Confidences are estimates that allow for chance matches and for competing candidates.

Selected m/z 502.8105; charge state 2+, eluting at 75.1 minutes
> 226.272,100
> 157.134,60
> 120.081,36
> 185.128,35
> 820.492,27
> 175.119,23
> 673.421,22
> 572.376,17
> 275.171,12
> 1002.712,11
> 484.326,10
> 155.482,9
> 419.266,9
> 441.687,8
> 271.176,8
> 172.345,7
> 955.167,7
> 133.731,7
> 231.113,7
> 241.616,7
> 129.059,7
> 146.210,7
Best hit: ALFTVVVAGK [0.90]
Mods: none | Theoretical neutral mass: 1003.6066 Da | Precursor mass error: -0.2 ppm | Share of listed intensity explained: 48% | Bond coverage: 4 of 9 | Neutral mass: 1003.606 Da
Fragment ions: 120.081 (imm(F)), 157.134 (a2), 185.128 (b2), 275.171 (y3), 572.376 (y6), 673.421 (y7), 820.492 (y8)

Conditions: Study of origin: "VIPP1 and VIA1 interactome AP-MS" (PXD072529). The study's record names Synechocystis sp. PCC 6803 and Chlamydomonas reinhardtii. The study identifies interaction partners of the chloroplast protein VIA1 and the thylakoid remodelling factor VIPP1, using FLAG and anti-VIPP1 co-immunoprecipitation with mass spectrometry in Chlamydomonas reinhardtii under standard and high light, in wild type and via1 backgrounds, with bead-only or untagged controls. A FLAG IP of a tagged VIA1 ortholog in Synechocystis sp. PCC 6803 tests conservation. Recorded for this sample: extract: co-immunoprecipitation eluate, in-gel trypsin digest. The peptides result from digestion with trypsin. MS2 fragmentation method: HCD.